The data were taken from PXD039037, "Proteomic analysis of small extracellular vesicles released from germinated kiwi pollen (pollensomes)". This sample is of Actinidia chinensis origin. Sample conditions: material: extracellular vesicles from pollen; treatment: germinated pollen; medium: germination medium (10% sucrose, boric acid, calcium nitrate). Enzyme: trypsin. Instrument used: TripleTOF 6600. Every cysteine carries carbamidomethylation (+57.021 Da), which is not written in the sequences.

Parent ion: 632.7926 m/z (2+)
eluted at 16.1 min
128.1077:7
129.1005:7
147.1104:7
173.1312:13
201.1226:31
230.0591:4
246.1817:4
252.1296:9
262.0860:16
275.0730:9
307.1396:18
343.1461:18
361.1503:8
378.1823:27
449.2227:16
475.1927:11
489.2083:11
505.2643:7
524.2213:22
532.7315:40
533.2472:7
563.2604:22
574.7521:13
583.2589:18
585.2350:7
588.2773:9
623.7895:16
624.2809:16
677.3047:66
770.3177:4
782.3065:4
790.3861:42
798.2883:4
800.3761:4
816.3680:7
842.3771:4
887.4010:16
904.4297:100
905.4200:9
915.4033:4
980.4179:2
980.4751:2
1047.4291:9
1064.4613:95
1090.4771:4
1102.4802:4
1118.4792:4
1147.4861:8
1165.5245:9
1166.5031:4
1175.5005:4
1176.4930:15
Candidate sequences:
#1 VTCNLNNAACK, very high, 99%
Modifications: only the fixed ones
Theoretical neutral mass: 1263.5700 Da
Error: +0.5 ppm
Bonds covered: 10 of 10
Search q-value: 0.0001
Protein's organism: Actinidia chinensis
Neutral mass: 1263.571 Da
What each peak is: 129.1005 -> y1-H2O; 147.1104 -> y1; 173.1312 -> a2; 201.1226 -> b2; 262.0860 -> TC internal; 307.1396 -> y2; 343.1461 -> b3-H2O; 361.1503 -> b3; 378.1823 -> y3; 449.2227 -> y4; 475.1927 -> b4; 489.2083 -> TCNL internal; 524.2213 -> y9-NH3^2+; 532.7315 -> y9^2+; 563.2604 -> y5; 574.7521 -> y10-NH3^2+; 583.2589 -> y10^2+; 588.2773 -> b5; 623.7895 -> prec-H2O^2+; 624.2809 -> prec-NH3^2+; 677.3047 -> y6; 790.3861 -> y7; 816.3680 -> b7; 887.4010 -> b8; 904.4297 -> y8; 1047.4291 -> y9-NH3; 1064.4613 -> y9; 1090.4771 -> a10; 1118.4792 -> b10; 1147.4861 -> y10-H2O; 1165.5245 -> y10